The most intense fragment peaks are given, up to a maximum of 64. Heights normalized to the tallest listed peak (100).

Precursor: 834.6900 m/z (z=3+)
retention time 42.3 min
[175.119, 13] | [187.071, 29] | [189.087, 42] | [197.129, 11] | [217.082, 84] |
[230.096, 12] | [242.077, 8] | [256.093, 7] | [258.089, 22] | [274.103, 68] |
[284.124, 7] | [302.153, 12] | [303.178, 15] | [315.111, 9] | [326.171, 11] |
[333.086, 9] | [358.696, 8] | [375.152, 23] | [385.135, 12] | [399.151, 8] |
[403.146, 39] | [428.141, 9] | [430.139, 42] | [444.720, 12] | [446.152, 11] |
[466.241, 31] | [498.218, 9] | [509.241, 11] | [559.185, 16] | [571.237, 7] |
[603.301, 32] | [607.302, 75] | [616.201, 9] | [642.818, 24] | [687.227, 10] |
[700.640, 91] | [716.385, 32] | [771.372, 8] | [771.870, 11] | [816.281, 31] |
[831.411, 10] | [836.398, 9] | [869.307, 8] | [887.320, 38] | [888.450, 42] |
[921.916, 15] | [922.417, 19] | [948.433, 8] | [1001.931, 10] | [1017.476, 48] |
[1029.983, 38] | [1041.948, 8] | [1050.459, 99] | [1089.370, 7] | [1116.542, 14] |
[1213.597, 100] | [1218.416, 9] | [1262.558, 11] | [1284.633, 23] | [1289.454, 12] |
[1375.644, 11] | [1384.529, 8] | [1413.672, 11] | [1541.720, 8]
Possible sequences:
- SEGEPC(+57.02)GDEGAEAPVEGDIHYQR - almost certain, 99%
Chemical formula: C102H152N30O42S | Monoisotopic mass: 2501.0401 Da | Precursor mass error: +3.2 ppm | Explained intensity: 76% | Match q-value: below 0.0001 | Species: Mus musculus | Measured neutral mass: 2501.048 Da
Ions assigned: y1 at 175.12; int. EG at 187.07; a2 at 189.09; int. PV at 197.13; b2 at 217.08; int. PC(+57.02)-CO at 230.10; b3-H2O at 256.09; int. PC(+57.02) at 258.09; b3 at 274.10; int. GEP at 284.12; y4++ at 302.15; y2 at 303.18; int. PC(+57.02)G at 315.11; int. PVE at 326.17; int. C(+57.02)GD at 333.09; y5++ at 358.70; a4 at 375.15; b4-H2O at 385.14; b4 at 403.15; int. PC(+57.02)GD at 430.14; y7++ at 444.72; y3 at 466.24; int. PVEGD at 498.22; y8++ at 509.24; int. PC(+57.02)GDE at 559.19; y4 at 603.30; y10++ at 607.30; int. PC(+57.02)GDEG at 616.20; y11++ at 642.82; y5 at 716.39; y14++ at 771.37; y14++ isotope at 771.87; y6 at 831.41; y17++ at 921.92; y17++ isotope at 922.42; y18++ at 1001.93; y8 at 1017.48; y19-NH3++ at 1041.95; y19++ at 1050.46; b11 at 1089.37; y9 at 1116.54; y10 at 1213.60; b12 at 1218.42; y11 at 1284.63; b13 at 1289.45; y12 at 1413.67

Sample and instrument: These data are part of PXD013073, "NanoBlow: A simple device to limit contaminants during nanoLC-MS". Source organism: Mus musculus. Sample conditions: material: brain tryptic digest; dose: 100 ng peptide injected. Digestion of the proteins employed trypsin. Tandem mass spectra were obtained on Q Exactive by means of HCD fragmentation.